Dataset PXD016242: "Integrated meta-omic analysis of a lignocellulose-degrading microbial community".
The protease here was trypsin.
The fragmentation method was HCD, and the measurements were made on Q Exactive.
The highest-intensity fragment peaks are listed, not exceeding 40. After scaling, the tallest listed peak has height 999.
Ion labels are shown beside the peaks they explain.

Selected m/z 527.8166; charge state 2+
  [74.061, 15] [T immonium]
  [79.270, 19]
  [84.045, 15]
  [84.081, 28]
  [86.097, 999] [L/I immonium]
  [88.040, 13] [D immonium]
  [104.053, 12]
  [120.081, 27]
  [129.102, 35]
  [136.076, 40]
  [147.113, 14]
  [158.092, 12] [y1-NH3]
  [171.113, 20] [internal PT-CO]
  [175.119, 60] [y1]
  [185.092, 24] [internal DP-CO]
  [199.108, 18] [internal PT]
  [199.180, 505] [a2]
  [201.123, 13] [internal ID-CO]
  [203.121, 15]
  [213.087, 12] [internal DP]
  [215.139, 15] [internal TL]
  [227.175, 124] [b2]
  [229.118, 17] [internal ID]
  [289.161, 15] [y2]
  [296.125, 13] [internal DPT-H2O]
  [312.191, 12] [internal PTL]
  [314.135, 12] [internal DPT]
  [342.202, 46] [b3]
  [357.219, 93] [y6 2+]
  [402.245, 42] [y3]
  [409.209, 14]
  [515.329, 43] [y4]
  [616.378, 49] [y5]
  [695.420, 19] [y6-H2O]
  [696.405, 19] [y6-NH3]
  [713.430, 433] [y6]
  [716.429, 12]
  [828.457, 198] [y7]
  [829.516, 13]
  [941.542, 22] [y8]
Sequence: IIDPTLLNR, almost certain, 99%
Modifications: none
Elemental formula: C47H83N13O14
Precursor mass error: +0.4 ppm
Matched intensity: 92%
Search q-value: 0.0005
Protein: Peptide methionine sulfoxide reductase MsrA (msrA, A0A1H2ZCP2)
Protein positions: 76-84
Species: Tepidimicrobium xylanilyticum
Measured neutral mass: 1053.619 Da
Residues whose order the peaks leave open: none